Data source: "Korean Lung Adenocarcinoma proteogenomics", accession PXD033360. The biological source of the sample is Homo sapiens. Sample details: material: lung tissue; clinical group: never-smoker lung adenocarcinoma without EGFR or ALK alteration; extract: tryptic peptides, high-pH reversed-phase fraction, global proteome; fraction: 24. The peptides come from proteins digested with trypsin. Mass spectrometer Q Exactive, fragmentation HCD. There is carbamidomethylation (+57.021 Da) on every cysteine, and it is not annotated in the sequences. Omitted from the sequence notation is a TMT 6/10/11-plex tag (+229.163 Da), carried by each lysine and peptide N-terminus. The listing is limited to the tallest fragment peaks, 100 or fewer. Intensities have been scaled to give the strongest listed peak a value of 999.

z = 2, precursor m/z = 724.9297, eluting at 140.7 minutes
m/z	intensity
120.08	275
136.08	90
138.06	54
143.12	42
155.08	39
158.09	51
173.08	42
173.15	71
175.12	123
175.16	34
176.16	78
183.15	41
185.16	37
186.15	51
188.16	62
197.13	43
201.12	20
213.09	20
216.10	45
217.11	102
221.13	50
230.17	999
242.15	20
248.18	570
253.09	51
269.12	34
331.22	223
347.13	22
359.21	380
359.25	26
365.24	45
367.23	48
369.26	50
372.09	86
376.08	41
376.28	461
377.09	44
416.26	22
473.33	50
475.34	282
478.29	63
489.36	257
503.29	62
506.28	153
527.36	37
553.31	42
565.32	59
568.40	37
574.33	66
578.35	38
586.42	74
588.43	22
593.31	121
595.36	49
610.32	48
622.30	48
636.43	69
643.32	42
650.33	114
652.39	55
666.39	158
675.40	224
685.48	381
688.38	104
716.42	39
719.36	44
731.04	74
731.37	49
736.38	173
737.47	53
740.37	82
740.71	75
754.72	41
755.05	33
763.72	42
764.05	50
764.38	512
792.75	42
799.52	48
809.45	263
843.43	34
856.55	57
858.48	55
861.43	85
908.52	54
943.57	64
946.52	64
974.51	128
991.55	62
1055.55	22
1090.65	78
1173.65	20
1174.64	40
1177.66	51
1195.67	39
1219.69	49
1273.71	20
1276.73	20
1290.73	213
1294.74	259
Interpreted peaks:
mz,ion
475.34,y2+ +KV
588.43,y3+ +I
685.48,y4+ +P
799.52,y5+ +N
856.55,y6+ +G
943.57,y7+ +S
1090.65,y8+ +F
359.21,b1+ +E
506.28,b2+ +F
593.31,b3+ +S
650.33,b4+ +G
764.38,b5+ +N
861.43,b6+ +P
974.51,b7+ +I
666.39,b8++ +K
331.22,a1+
478.29,a2+
565.32,a3+
736.38,a5+
946.52,a7+
716.42,prec-NH3++
269.12,int GNP
568.40,int PIK
120.08,imm F
230.17,whole tag
Top hit: EFSGNPIKV
Match confidence: 0.99
Modified residues: only the fixed ones
Monoisotopic mass: 1447.8441 Da
Error: +0.5 ppm
Share of listed intensity explained: 45%
Bonds covered: 8 of 8
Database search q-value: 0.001
From protein: RNA-binding protein FUS (FUS, P35637)